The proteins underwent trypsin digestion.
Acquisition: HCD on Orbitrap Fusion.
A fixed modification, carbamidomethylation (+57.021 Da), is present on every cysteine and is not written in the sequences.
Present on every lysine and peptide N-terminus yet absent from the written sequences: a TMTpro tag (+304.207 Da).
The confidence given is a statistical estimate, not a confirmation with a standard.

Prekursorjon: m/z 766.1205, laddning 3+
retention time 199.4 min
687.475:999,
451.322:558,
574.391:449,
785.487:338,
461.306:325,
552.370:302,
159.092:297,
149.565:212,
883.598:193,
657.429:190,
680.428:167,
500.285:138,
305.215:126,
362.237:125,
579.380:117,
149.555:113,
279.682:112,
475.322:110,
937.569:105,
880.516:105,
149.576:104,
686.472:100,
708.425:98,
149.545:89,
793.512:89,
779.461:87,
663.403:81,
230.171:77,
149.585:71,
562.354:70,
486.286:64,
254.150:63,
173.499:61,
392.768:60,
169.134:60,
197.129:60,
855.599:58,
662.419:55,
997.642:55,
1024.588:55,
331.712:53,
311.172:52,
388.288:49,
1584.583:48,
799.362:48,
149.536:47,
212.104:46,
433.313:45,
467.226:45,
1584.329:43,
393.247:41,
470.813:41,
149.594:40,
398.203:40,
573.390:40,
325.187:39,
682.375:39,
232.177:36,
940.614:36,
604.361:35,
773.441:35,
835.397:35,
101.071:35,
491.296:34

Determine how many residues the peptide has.
18 residues in total.

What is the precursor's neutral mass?
The expression (m/z − 1.00728) × 3 evaluates to 2295.340 Da.

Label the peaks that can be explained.
451.322 (y1 +K); 552.370 (y2 +T); 680.428 (y3 +Q); 793.512 (y4 +L); 937.569 (y6 +GS); 362.237 (b1 +G); 475.322 (b2 +L); 574.391 (b3 +V); 687.475 (b4 +L); 883.598 (b6 +PV); 940.614 (b7 +G); 997.642 (b8 +G); 433.313 (y1-H2O); 662.419 (y3-H2O); 663.403 (y3-NH3); 331.712 (y3-H2O++); 855.599 (a6); 169.134 (PV-CO internal); 197.129 (PV internal); 254.150 (PVG internal); 311.172 (PVGG internal); 398.203 (PVGGS internal); 101.071 (imm Q); 305.215 (whole tag)

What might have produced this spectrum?
GLVLPVGGSSTSGSLQTK
Probability: 0.99
Likely also present: GVPVQWADGSLTAEQK [z=3] - 461.306 (b2); 579.380 (y2); 657.429 (b4); 708.425 (y3); 779.461 (y4); 785.487 (b5)